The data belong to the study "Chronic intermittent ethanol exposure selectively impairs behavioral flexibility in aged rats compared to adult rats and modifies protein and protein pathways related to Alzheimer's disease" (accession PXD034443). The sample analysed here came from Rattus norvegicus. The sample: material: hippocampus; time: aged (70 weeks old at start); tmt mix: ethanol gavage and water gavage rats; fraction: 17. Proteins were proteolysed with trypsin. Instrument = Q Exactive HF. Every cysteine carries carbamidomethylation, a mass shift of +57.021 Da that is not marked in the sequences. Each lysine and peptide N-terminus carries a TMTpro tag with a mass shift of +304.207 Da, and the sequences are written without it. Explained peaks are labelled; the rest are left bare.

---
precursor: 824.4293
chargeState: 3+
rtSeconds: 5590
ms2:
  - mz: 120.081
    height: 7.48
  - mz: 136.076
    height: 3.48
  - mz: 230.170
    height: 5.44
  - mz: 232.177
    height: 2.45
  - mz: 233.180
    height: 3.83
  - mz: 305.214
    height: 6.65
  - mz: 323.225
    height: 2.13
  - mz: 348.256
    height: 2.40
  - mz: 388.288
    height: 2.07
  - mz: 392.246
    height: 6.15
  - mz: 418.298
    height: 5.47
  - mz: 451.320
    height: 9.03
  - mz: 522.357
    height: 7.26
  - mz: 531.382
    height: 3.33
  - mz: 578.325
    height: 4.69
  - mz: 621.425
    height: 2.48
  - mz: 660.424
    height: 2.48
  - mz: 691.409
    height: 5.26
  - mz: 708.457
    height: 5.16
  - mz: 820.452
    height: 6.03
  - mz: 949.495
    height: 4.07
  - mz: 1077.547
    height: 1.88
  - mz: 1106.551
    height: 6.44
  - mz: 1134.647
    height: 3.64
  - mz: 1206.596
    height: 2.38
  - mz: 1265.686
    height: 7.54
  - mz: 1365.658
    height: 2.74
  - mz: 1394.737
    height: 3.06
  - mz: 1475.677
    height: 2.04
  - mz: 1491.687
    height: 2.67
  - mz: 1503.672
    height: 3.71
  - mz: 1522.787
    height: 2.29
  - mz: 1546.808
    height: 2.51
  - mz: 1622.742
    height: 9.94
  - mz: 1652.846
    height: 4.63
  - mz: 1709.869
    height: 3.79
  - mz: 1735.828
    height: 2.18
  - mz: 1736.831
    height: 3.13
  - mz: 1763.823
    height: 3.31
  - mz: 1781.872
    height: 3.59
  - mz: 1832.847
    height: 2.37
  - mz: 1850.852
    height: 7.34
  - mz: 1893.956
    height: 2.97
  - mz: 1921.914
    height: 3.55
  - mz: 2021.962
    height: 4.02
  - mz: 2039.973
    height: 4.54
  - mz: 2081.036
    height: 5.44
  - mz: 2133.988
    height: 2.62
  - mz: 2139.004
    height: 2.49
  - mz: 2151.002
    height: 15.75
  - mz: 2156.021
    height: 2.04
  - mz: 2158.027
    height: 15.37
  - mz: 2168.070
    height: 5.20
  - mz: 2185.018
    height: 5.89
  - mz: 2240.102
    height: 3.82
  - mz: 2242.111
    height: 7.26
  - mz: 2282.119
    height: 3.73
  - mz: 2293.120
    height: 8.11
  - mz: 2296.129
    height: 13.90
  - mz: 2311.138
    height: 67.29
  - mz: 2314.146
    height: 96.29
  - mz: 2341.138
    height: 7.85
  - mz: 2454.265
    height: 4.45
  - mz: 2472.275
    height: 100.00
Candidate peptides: no reliable match
Measured neutral mass: 2470.266 Da